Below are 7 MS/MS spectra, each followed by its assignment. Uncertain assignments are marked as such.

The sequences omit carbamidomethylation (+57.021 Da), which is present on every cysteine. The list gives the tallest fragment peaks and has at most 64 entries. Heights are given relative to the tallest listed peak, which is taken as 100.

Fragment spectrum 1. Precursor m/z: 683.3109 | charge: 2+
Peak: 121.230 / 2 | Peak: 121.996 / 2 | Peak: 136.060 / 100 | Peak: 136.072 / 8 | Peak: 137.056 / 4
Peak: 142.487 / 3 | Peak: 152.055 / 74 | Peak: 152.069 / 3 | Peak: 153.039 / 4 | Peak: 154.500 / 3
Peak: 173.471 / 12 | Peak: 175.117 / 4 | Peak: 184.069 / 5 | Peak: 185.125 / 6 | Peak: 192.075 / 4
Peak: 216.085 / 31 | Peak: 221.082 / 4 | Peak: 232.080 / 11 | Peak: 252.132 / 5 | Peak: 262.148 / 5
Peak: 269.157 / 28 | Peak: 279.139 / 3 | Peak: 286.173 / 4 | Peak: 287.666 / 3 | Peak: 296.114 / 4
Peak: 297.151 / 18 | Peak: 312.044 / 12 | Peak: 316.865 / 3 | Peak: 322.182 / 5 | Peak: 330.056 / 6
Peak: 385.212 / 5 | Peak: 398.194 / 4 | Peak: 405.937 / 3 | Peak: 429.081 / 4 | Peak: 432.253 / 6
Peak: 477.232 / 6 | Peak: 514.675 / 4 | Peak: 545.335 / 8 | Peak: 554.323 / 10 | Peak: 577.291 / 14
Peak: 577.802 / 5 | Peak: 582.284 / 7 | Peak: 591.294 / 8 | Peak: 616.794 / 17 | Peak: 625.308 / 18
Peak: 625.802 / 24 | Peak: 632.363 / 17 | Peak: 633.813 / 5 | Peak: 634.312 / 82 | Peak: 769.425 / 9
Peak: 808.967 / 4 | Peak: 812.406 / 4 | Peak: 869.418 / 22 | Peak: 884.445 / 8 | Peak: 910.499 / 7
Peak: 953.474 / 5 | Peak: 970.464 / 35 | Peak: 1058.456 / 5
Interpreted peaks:
175.12 → y1
184.07 → b2-H2O
262.15 → y2
297.15 → b3-H2O
385.21 → y7²⁺
432.25 → y4
477.23 → y9-H3PO4²⁺
545.34 → y5
577.29 → y11-H3PO4²⁺
577.80 → y11-H3PO4²⁺+i
632.36 → y6
634.31 → parent-H3PO4²⁺
769.43 → y7
884.45 → y8
953.47 → y9-H3PO4
Top candidate: NSLS[Phospho]DHSLGISR 0.85 / NS[Phospho]LSDHSLGISR 0.15
Modified residues: phosphorylation on S4 | Elemental formula: C52H89N18O23P | Backbone bonds with an ion: 7 of 11 | Source protein: DNA-binding protein inhibitor ID-2 (ID2, Q02363) | Species: Homo sapiens | Residues whose order the peaks leave open: N1-S4, G9-I10

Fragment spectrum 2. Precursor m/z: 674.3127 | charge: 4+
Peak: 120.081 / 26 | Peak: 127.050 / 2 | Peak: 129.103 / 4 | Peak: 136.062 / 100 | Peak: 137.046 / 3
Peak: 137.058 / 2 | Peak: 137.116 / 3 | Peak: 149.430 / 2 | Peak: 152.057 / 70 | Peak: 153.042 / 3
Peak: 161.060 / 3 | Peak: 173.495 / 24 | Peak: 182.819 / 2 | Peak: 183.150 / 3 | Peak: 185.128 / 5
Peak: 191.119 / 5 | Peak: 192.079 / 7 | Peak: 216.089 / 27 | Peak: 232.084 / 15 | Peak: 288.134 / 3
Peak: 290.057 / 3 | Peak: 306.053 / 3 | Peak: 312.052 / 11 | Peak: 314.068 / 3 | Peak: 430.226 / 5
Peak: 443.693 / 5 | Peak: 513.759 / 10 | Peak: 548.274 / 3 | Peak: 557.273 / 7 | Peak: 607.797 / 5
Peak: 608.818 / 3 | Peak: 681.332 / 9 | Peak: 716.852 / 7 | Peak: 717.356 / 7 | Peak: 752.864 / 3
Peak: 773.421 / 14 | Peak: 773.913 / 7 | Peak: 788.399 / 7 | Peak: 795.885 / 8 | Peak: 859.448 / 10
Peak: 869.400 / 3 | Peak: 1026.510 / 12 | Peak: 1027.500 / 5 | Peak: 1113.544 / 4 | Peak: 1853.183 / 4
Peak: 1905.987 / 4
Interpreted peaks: nothing assigned
Top candidate: none found

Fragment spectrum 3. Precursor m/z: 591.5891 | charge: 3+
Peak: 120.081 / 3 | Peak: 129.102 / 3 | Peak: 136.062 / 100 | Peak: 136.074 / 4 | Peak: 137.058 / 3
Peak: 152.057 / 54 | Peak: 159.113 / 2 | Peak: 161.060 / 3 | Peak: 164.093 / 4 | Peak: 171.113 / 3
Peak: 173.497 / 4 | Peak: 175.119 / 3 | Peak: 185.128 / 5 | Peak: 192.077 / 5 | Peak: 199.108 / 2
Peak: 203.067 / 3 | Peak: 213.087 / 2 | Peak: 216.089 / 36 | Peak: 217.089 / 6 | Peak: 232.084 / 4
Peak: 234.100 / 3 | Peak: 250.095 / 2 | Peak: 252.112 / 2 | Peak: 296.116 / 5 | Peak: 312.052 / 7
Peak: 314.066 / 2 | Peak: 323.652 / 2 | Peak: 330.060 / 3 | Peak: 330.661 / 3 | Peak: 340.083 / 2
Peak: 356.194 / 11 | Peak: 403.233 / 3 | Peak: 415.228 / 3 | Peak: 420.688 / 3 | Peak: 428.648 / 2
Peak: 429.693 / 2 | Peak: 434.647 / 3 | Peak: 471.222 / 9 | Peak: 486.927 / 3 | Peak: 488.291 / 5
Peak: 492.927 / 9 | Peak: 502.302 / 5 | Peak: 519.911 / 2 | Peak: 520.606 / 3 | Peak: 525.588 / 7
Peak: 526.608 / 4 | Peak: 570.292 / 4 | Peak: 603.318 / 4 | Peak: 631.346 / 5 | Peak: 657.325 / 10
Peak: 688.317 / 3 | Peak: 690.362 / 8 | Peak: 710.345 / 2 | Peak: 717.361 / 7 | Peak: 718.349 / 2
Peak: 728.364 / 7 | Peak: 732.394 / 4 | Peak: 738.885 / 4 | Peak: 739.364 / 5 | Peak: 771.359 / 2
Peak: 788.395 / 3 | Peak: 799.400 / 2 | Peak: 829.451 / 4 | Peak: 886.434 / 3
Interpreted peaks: nothing assigned
Top candidate: not identified

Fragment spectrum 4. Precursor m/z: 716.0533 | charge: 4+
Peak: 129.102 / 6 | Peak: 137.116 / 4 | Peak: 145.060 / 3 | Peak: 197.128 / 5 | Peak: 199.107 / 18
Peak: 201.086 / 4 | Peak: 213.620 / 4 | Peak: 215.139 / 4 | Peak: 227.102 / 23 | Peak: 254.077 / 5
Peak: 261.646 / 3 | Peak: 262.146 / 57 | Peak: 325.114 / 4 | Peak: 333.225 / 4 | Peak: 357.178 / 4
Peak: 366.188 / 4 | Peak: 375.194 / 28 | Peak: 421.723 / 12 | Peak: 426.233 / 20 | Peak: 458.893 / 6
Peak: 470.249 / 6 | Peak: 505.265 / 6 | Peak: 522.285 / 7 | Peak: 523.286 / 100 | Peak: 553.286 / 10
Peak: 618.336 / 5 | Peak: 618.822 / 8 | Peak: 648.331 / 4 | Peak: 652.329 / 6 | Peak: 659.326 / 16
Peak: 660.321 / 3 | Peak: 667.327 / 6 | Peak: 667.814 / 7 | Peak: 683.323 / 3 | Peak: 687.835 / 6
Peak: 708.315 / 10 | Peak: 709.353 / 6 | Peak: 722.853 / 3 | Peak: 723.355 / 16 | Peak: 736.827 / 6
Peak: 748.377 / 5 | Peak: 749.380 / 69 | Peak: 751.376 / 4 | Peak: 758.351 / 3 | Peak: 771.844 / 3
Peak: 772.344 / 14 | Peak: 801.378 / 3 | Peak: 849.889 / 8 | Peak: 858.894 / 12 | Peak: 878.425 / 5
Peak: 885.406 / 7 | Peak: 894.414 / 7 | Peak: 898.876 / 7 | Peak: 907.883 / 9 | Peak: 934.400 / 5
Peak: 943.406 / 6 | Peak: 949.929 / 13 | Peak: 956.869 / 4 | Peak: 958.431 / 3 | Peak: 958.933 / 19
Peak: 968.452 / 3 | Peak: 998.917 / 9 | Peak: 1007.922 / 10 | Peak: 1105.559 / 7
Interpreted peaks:
145.06 → internal SG
199.11 → internal EP-CO
201.09 → internal AE
213.62 → y4²⁺
227.10 → internal EP
262.15 → y5²⁺
333.23 → b2
366.19 → y7-H2O²⁺
375.19 → y7²⁺
421.72 → b7²⁺
426.23 → y4
470.25 → b8²⁺
523.29 → y5
553.29 → b10-H3PO4²⁺
648.33 → b5
652.33 → y6
659.33 → b12-H3PO4²⁺
687.84 → b13-H3PO4²⁺
708.32 → b12²⁺
723.36 → b14-H3PO4²⁺
736.83 → b13²⁺
749.38 → y7
772.34 → b14²⁺
878.43 → y8
907.88 → b17-H3PO4²⁺
943.41 → b18-H3PO4²⁺
956.87 → b17²⁺
1007.92 → b19-H3PO4²⁺
1105.56 → b10-H3PO4
Top candidate: R[Label:13C(6)15N(4)]R[Label:13C(6)15N(4)]EEGPPPPS[Phospho]PDGASS[Phospho]DAEPEPPSGR[Label:13C(6)15N(4)] 0.60 / R[Label:13C(6)15N(4)]R[Label:13C(6)15N(4)]EEGPPPPS[Phospho]PDGAS[Phospho]SDAEPEPPSGR[Label:13C(6)15N(4)] 0.40
Source protein: Structural maintenance of chromosomes protein 4 (SMC4, Q9NTJ3) | Species: Homo sapiens

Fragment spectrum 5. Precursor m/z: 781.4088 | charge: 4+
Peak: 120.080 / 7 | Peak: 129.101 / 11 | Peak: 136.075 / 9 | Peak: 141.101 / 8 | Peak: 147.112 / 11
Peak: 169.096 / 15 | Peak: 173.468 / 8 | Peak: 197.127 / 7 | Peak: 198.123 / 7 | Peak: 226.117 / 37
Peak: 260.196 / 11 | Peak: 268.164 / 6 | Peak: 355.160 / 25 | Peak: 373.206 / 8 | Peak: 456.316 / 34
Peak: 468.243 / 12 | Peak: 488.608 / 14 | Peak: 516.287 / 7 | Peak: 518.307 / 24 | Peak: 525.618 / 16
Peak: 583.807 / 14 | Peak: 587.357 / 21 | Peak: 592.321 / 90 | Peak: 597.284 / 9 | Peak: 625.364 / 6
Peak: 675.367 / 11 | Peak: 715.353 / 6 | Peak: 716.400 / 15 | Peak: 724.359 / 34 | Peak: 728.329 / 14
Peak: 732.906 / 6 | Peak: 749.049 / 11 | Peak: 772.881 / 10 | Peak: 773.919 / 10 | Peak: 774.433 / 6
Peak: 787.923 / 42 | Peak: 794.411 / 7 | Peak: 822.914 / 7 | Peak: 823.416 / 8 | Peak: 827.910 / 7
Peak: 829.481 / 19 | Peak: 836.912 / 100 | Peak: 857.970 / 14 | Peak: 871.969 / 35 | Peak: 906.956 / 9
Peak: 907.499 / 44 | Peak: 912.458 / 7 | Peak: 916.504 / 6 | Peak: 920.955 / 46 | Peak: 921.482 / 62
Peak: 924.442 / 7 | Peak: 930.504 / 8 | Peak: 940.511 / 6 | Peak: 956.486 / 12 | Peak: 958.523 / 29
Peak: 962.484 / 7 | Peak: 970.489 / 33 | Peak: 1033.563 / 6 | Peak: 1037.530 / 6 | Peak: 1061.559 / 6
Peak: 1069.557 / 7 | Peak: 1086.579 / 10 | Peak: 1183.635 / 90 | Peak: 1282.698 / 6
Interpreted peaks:
120.08 → imm. F
129.10 → y1-H2O
141.10 → internal PA-CO
147.11 → y1
169.10 → internal PA
197.13 → internal PV
198.12 → internal PQ-CO
226.12 → internal PQ
260.20 → y2
268.16 → internal PAV
355.16 → internal EPQ
456.32 → y4
468.24 → internal PQEL
518.31 → b4
583.81 → y10-NH3²⁺
587.36 → y5
592.32 → y10²⁺
597.28 → internal PQELE
675.37 → b12-H3PO4²⁺
715.35 → b12-H2O²⁺
716.40 → y6
724.36 → b12²⁺
728.33 → internal PQELEM
772.88 → b13²⁺
787.92 → b14-H3PO4²⁺
827.91 → b14-H2O²⁺
829.48 → y7
836.91 → b14²⁺
871.97 → b16-H3PO4²⁺
920.96 → b16²⁺
958.52 → y8
970.49 → b17²⁺
1069.56 → y9-NH3
1086.58 → y9
1183.64 → y10
1282.70 → y11
Top candidate: FRLTPPS[Phospho]PVRSEPQPAVPQELEMPVLK 0.90 / FRLTPPSPVRS[Phospho]EPQPAVPQELEMPVLK 0.05
Modified residues: phosphorylation on S7 | Elemental formula: C138H225N36O42PS | Backbone bonds with an ion: 14 of 26 | Source protein: Protein phosphatase 1 regulatory subunit 35 (PPP1R35, Q8TAP8) | Species: Homo sapiens | Residues whose order the peaks leave open: F1-T4, P5-E12, P15-A16, P24-V25

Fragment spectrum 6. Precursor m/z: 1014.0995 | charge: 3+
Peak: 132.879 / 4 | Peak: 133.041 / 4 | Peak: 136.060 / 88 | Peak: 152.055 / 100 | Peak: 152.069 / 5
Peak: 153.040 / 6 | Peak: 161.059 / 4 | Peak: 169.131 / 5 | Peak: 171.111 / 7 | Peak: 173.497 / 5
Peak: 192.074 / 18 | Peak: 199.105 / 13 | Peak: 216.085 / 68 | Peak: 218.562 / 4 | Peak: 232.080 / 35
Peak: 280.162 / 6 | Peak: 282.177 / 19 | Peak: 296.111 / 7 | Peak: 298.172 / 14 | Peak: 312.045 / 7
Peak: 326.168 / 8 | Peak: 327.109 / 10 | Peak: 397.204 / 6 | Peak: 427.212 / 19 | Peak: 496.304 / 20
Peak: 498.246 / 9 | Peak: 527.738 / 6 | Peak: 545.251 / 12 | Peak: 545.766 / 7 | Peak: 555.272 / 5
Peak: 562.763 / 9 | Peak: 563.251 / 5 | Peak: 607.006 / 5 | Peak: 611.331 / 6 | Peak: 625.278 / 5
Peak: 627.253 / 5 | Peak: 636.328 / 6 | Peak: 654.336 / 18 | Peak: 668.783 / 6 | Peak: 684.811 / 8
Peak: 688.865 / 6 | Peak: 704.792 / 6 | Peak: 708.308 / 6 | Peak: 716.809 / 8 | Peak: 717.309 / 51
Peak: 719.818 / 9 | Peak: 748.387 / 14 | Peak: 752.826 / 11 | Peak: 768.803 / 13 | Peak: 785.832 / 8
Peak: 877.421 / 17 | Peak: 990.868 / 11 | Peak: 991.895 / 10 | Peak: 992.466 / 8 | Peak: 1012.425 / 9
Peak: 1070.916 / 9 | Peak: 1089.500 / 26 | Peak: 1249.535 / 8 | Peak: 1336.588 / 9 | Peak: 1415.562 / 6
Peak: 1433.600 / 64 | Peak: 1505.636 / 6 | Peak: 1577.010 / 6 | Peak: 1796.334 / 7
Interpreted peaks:
133.04 → imm. C(cam)
171.11 → a2
199.11 → b2
280.16 → b3-H2O
282.18 → y2
298.17 → b3
326.17 → internal PVE
397.20 → internal PVEA
427.21 → b4
496.30 → y4
498.25 → b5
545.25 → y9²⁺
555.27 → b6
611.33 → y5
625.28 → y10²⁺
636.33 → b7-H2O
654.34 → b7
668.78 → y11²⁺
708.31 → y12-H2O²⁺
717.31 → y12²⁺
748.39 → y6
752.83 → y13²⁺
877.42 → y7
992.47 → y8
1089.50 → y9
1249.54 → y10
1336.59 → y11
1433.60 → y12
Top candidate: TPVEAGVSQS[Phospho]DAENAAPSCPDEHDTLPR[Label:13C(6)15N(4)] 0.55 / TPVEAGVS[Phospho]QSDAENAAPSCPDEHDTLPR[Label:13C(6)15N(4)] 0.45
Source protein: Zinc finger protein 335 (ZNF335, Q9H4Z2) | Species: Homo sapiens

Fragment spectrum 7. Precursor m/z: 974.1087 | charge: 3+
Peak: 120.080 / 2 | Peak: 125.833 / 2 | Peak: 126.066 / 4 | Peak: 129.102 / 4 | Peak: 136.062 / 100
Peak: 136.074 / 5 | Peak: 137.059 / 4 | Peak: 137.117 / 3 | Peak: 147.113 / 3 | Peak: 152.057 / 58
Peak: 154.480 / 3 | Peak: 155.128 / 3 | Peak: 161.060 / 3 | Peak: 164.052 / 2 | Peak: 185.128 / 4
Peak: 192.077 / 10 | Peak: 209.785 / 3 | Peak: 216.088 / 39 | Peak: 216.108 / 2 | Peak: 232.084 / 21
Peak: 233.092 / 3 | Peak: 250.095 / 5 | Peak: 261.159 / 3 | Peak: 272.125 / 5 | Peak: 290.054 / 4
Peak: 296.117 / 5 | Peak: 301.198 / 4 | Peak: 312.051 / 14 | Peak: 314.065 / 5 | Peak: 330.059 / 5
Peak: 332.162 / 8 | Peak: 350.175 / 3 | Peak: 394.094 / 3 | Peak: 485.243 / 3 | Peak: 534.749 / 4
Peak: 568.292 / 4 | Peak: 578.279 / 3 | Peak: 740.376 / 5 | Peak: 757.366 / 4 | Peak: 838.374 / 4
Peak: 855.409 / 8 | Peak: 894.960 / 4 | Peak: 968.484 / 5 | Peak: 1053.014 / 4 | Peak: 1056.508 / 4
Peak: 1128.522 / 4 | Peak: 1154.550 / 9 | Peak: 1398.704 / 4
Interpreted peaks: nothing assigned
Top candidate: no confident match

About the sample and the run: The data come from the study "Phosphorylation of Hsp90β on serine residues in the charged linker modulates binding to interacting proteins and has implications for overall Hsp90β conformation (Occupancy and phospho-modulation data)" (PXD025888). The material is from Homo sapiens. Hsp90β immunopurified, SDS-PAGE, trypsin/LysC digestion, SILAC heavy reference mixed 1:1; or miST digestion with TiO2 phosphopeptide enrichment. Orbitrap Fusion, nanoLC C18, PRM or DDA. The instrument was Orbitrap Fusion.